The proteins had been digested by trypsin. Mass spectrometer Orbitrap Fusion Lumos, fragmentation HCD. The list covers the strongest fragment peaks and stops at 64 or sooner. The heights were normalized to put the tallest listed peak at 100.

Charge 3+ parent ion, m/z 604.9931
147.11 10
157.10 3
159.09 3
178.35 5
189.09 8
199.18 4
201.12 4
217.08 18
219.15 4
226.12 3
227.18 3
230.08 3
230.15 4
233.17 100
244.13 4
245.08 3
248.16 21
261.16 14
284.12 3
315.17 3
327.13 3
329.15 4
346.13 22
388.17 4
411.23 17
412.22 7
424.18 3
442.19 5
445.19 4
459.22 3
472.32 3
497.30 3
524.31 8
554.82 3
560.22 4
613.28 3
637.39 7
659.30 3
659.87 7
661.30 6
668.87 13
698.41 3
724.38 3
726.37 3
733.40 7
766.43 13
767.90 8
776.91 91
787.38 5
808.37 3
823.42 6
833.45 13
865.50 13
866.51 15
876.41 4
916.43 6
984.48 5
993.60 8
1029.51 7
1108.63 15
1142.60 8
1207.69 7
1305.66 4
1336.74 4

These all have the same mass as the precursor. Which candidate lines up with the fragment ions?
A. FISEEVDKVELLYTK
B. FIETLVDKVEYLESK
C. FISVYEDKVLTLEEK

A, that is, FISEEVDKVELLYTK. A count of matched b and y ions gives 18 for A, 4 for B and 5 for C.

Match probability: 99%
Annotation:
- y(1), 147.11
- y(2), 248.16
- y(3), 411.23
- y(4), 524.31
- y(5), 637.39
- y(6), 766.43
- y(7), 865.50
- y(8), 993.60
- y(8)^2, 497.30
- y(9), 1108.63
- y(9)^2, 554.82
- y(10), 1207.69
- y(11), 1336.74
- y(11)^2, 668.87
- y(12)^2, 733.40
- y(13)^2, 776.91
- y(14)^2, 833.45
- b(2), 261.16
- y(2)-18, 230.15
- y(11)-18^2, 659.87
- y(12)-18^2, 724.38
- y(13)-18^2, 767.90
- a(2), 233.17
- int SE-28, 189.09
- int LL-28, 199.18
- int IS, 201.12
- int SE, 217.08
- int LL, 227.18
- int DK, 244.13
- int SEE, 346.13
- int SEEV, 445.19